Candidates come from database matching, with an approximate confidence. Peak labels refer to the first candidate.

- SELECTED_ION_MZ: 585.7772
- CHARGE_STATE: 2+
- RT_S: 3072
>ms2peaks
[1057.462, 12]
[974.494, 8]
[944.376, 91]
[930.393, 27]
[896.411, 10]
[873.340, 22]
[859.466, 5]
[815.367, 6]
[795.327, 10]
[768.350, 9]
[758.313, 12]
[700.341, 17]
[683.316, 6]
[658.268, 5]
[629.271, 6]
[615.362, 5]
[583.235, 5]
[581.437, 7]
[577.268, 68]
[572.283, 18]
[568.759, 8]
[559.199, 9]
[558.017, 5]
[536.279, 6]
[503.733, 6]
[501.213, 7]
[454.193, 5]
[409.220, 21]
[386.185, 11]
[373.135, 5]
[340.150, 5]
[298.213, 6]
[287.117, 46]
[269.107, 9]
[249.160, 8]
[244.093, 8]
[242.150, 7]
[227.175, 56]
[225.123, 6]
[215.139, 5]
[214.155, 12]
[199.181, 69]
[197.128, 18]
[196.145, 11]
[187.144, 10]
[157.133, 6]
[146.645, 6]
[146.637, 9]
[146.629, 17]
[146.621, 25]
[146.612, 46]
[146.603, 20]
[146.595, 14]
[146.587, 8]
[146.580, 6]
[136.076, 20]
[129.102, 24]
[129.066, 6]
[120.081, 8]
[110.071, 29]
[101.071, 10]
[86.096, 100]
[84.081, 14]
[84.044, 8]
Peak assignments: y2 +HM (287.12), y3 +V (386.19), y4 +D (501.21), y5 +Q (629.27), y6 +E (758.31), y7 +D (873.34), y8 +A (944.38), y9 +L (1057.46), b2 +IL (227.18), b3 +A (298.21), y2-18 (269.11), a2 (199.18), precursor-17(2+) (577.27), int QD (244.09), int DEQ (373.14), imm E-18 (84.04), imm L/I (86.10), imm Q (101.07), imm H (110.07)
Proposed peptide: ILADEQDVHM (secure, 99%)
Modified residues: none | Formula: C49H79N13O18S | Theoretical neutral mass: 1169.5387 Da | Cleavages seen: 8 of 9 | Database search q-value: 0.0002 | Order taken from the database: H9-M10
Likely co-fragmented peptide: QLDDQYSRF, charge 2, m/z 586.27; its peaks: b2 (242.15), y3 (409.22), y4 (572.28), y5 (700.34), y6 (815.37), y7 (930.39)

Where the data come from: The sample originates from Homo sapiens. Sample conditions: run type: fraction series; strain: SK-N-MC expressing HLA-A*02:01; material: cells; health: Ewing sarcoma; treatment: interferon gamma; dose: 100 IU/mL; time: 24 h; extract: HLA class I peptides (bb7.2 immunoprecipitation); fraction: 6. Measurement was carried out with no protease digestion. The spectra come from Orbitrap Fusion, and fragmentation was by HCD.